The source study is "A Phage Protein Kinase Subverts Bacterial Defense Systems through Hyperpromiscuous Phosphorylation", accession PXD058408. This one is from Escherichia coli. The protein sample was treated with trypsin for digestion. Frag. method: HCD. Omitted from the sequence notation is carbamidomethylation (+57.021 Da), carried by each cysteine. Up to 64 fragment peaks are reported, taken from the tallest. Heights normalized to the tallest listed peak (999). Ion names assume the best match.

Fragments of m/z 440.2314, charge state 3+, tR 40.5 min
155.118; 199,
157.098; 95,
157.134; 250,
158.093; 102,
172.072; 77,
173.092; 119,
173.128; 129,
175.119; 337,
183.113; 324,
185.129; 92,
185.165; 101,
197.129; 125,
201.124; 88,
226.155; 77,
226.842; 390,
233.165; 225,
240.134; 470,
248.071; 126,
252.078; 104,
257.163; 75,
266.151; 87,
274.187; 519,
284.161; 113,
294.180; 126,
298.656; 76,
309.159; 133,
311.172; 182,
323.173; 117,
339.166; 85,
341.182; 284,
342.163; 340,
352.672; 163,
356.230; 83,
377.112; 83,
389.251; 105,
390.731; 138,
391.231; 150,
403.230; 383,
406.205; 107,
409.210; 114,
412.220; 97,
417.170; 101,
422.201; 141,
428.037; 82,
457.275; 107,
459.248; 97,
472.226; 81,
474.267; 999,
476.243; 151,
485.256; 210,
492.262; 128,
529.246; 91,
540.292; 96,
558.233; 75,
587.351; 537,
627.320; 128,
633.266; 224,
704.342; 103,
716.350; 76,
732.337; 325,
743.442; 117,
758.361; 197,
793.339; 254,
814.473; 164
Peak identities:
y(1) +R: 175.119
y(2) +V: 274.187
y(3) +E: 403.230
y(4) +A: 474.267
y(5) +L: 587.351
y(5)^2: 294.180
y(7) +GV: 743.442
y(8) +A: 814.473
b(2) +SC: 248.071
b(3) +E: 377.112
b(6) +KAG: 633.266
b(7) +V: 732.337
y(1)-NH3: 158.093
y(2)-NH3: 257.163
b(5)-H2O: 558.233
a(7): 704.342
internal KAGV: 356.230
Match: SCEKAGVLAEVR [secure, 99%]
PTMs: only the fixed ones
Theoretical neutral mass: 1317.6711 Da
Precursor mass error: +1.0 ppm
Bond coverage: 10 of 11
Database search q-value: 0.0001
Organism: Escherichia coli